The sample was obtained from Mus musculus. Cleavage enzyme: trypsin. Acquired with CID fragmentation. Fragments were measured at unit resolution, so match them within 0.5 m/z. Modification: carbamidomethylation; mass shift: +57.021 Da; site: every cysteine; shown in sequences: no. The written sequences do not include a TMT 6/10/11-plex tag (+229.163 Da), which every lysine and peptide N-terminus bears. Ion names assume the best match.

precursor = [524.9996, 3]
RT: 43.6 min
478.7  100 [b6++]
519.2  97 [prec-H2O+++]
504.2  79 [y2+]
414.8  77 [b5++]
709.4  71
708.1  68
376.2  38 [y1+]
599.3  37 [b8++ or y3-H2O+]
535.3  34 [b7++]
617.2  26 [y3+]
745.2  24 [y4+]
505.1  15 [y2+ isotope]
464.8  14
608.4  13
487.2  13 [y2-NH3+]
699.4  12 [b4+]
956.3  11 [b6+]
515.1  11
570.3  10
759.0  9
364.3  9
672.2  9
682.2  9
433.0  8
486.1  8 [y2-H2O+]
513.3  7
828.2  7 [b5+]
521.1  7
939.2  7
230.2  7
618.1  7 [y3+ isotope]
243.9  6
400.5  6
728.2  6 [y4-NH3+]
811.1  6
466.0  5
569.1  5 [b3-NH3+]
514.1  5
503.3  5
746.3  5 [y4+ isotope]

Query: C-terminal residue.
Lysine [K].

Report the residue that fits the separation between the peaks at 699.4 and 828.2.
Taking the difference yields 128.8, in agreement with glutamate (E), residue mass 129.0.

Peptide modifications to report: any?
The answer is no.

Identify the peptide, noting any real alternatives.
RLSLEQIQK
Confidence: 99%

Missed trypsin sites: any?
1 skipped, after R1.